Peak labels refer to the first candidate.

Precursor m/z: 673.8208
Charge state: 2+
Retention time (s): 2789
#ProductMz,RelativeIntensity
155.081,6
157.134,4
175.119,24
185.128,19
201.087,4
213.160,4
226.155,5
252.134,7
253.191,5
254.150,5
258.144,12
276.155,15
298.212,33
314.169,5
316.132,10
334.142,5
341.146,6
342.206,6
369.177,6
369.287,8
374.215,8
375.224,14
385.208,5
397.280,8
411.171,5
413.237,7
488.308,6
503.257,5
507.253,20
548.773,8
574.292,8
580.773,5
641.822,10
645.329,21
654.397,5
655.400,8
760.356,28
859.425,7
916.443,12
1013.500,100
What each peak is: 175.119 y_1 +R | 374.215 y_3 +AQ | 503.257 y_4 +E | 574.292 y_5 +A | 645.329 y_6 +A | 760.356 y_7 +D | 859.425 y_8 +V | 916.443 y_9 +G | 1013.500 y_10 +P | 507.253 y_10++ | 580.773 y_11++ +M(ox) | 334.142 b_3 +VSM(ox) | 548.773 y_11-CH4SO++ | 316.132 b_3-H2O | 641.822 prec-CH4SO++ | 155.081 int PG | 201.087 int AE | 254.150 int PGV | 369.177 int PGVD
Hits:
1) VSM(ox)PGVDAAEAQR: 0.99
Monoisotopic mass: 1345.6296 Da | Intensity explained: 61% | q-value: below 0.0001 | Organism: Ruegeria pomeroyi

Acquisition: The study's record names Alteromonas macleodii and Ruegeria pomeroyi DSS-3. Recorded for this sample: strain: DSS-3; material: cells; medium: acetate. Protein digestion was performed with trypsin. Spectrometer: Orbitrap Fusion.